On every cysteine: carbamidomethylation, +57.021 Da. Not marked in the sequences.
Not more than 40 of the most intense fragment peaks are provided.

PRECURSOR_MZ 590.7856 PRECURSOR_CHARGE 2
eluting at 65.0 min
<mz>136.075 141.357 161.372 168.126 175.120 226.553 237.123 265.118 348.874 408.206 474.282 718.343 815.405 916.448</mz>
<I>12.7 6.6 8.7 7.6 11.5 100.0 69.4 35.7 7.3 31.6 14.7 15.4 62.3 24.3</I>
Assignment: TYTPEDLWR, probability 99%
Modified residues: none; Monoisotopic mass: 1179.5560 Da; Precursor error: +0.5 ppm; Intensity explained: 64%; Protein match: Metal-dependent carboxypeptidase (SAMN02745226_00632, A0A1M7S860); Protein positions: 319-327; Organism: Fervidobacterium gondwanense; Order taken from the database: T1-Y2, P4-D6, L7-W8
Interpreted peaks: y1 = 175.12, y3 = 474.28, y6 = 815.41, y6(2+) = 408.21, y7 = 916.45, b2 = 265.12, a2 = 237.12, Imm-Y = 136.08

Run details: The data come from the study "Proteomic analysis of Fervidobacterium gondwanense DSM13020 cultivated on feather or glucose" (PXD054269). Sample: Fervidobacterium gondwanense DSM 13020. Sample details: strain: DSM 13020; genome: CP126501. Proteolytic enzyme: trypsin. Instrument = Orbitrap Exploris 480.